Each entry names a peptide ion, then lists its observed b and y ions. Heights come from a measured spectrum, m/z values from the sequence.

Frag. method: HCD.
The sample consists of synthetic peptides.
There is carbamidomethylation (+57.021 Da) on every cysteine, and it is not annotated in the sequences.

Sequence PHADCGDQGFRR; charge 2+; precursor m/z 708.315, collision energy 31
175.119 56 y1
235.119 77 b2
306.156 11 b3
421.183 64 b4
498.227 89 y8^2
591.259 25 y10^2
659.789 41 y11^2
663.369 95 y5
753.262 100 b7
995.448 53 y8
1110.474 13 y9
1181.512 13 y10
1241.512 19 b11

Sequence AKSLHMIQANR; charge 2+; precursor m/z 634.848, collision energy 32
175.119 32 y1
200.139 30 b2
269.161 12 b5^2
287.171 10 b3
289.162 6 y2
360.199 12 y3
391.223 5 b7^2
400.255 11 b4
435.224 50 y7^2
488.258 25 y4
491.766 9 y8^2
535.282 60 y9^2
537.314 21 b5
599.330 18 y10^2
601.342 44 y5
668.355 14 b6
732.382 87 y6
781.439 9 b7
869.441 100 y7
982.525 27 y8
1069.557 48 y9
1094.578 5 b10

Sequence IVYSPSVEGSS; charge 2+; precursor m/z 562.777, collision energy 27
106.050 43 y1
193.082 51 y2
213.160 100 b2
250.103 15 y3
376.223 16 b3
379.146 21 y4
463.255 25 b4
478.214 5 y5
560.308 2 b5
647.340 19 b6
662.299 48 y7
746.408 16 b7
749.331 15 y8
875.451 13 b8
912.395 19 y9
932.472 20 b9
1011.463 2 y10
1019.504 6 b10

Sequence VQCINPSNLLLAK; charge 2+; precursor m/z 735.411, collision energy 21
147.113 7 y1
218.150 15 y2
228.134 69 b2
331.234 15 y3
388.165 64 b3
444.318 6 y4
501.249 29 b4
557.402 4 y5
615.292 44 b5
621.847 50 y11^2
671.445 2 y6
685.877 23 y12^2
712.345 3 b6
758.477 5 y7
799.377 1 b7
855.530 100 y8
913.420 2 b8
969.573 91 y9
1026.504 4 b9
1082.657 38 y10
1139.588 5 b10
1242.688 84 y11
1252.672 8 b11
1323.709 4 b12

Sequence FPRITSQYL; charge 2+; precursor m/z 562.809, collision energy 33
132.102 24 y1
295.165 28 y2
308.184 2 b5^2
401.230 7 b3
415.730 6 b7^2
497.261 2 b8^2
514.314 3 b4
615.361 9 b5
702.393 14 b6
830.452 100 b7
880.489 2 y7
977.541 6 y8
993.515 18 b8

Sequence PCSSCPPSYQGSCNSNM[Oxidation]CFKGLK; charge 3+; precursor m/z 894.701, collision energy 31
147.113 22 y1
258.091 61 b2
317.218 33 y3
345.123 21 b3
432.155 15 b4
445.313 21 y4
592.185 57 b5
592.382 12 y5
759.829 16 y13^2
873.323 35 b8
997.432 29 y17^2
1045.958 100 y18^2
1125.974 16 y19^2
1213.006 14 y21^2
1214.566 15 y10

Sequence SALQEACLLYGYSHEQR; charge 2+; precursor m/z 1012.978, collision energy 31
159.076 9 b2
175.119 8 y1
272.160 16 b3
303.178 22 y2
400.219 9 b4
432.220 11 y3
520.233 1 y8^2
529.262 14 b5
569.279 15 y4
600.299 10 b6
656.311 29 y5
713.333 2 y11^2
748.851 3 y12^2
760.329 8 b7
813.372 1 y13^2
819.374 15 y6
873.413 8 b8
876.396 83 y7
877.402 27 y14^2
933.944 4 y15^2
969.462 2 y16^2
986.498 5 b9
1039.459 100 y8
1152.543 64 y9
1265.627 35 y10
1425.658 48 y11
1496.695 40 y12
1625.738 27 y13
1753.796 6 y14

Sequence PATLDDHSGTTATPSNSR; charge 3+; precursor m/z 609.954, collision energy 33
169.097 37 b2
175.119 4 y1
262.151 2 y2
270.145 14 b3
280.643 24 y5^2
331.167 6 y6^2
375.674 9 b7^2
376.194 4 y3
383.229 2 b4
417.209 1 y8^2
419.190 6 b8^2
447.701 5 b9^2
463.226 11 y4
496.244 1 y10^2
498.225 6 b10^2
548.749 7 b11^2
560.279 100 y5
584.267 3 b12^2
608.289 10 y12^2
613.283 7 b6
634.791 2 b13^2
661.326 31 y6
665.803 7 y13^2
723.316 8 y14^2
732.363 23 y7
750.342 4 b7
779.858 7 y15^2
830.382 29 y16^2
833.411 17 y8
837.374 2 b8
865.901 22 y17^2
894.395 2 b9
934.459 6 y9
991.480 16 y10
995.443 2 b10
1078.512 17 y11
1096.491 1 b11
1167.528 2 b12
1215.571 1 y12
1268.575 1 b13
1330.598 1 y13
1445.625 1 y14

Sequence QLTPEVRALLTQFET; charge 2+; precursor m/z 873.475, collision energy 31
120.066 3 y1
242.150 86 b2
343.198 81 b3
396.177 17 y3
504.795 15 b9^2
524.235 8 y4
561.338 3 b10^2
625.283 6 y5
675.891 9 b12^2
702.380 3 y12^2
749.425 6 b13^2
824.462 6 b7
895.500 8 b8
1008.584 39 b9
1078.589 11 y9
1121.668 39 b10
1177.658 14 y10
1222.715 27 b11
1306.700 3 y11
1350.774 30 b12
1403.753 100 y12
1497.842 9 b13
1504.801 31 y13

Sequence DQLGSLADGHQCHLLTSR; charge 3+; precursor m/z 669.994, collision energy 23
175.119 1 y1
244.093 51 b2
357.177 14 b3
363.199 1 y3
414.198 3 b4
476.283 1 y4
501.230 2 b5
507.761 1 y8^2
576.291 1 y9^2
604.801 9 y10^2
614.314 1 b6
662.315 9 y11^2
685.352 1 b7
697.833 21 y12^2
710.307 1 b13^2
754.375 15 y13^2
766.849 1 b14^2
797.891 18 y14^2
800.378 1 b8
826.402 100 y15^2
882.944 67 y16^2
886.456 1 y7
1014.515 1 y8
1208.595 1 y10

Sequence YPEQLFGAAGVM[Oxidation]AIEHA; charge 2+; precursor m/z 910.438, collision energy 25
227.114 62 y2
261.123 19 b2
356.156 43 y3
390.166 29 b3
469.241 13 y4
518.225 46 b4
540.278 15 y5
595.287 4 y12^2
631.309 74 b5
651.829 2 y13^2
687.313 25 y6
715.858 5 y14^2
778.377 59 b6
780.380 8 y15^2
786.381 8 y7
828.906 59 y16^2
835.398 13 b7
843.403 61 y8
865.914 55 b16^2
906.436 32 b8
914.440 64 y9
977.473 28 b9
985.477 23 y10
1034.494 6 b10
1042.499 100 y11
1133.563 12 b11
1189.567 89 y12
1280.598 5 b12
1302.651 30 y13
1351.635 6 b13
1430.710 10 y14
1464.719 8 b14
1559.752 7 y15
1593.762 13 b15

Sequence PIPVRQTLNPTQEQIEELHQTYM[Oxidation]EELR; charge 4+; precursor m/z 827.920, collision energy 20
211.144 33 b2
288.203 1 y2
396.740 1 b7^2
453.282 2 b8^2
510.303 6 b9^2
558.830 1 b10^2
563.366 1 b5
609.354 3 b11^2
611.780 1 y9^2
668.322 1 y10^2
673.383 1 b12^2
732.843 1 y11^2
737.904 1 b13^2
742.062 1 b19^3
764.027 9 y18^3
797.364 2 y12^2
802.041 2 y19^3
853.906 2 y13^2
858.476 1 b15^2
905.557 2 b8
917.936 2 y14^2
957.435 1 y7
982.457 4 y15^2
1001.161 1 y24^3
1019.600 5 b9
1033.512 100 y25^3
1046.486 4 y16^2
1071.207 1 y26^3
1085.493 1 y8
1097.010 2 y17^2
1145.536 7 y18^2
1202.558 3 y19^2
1222.552 1 y9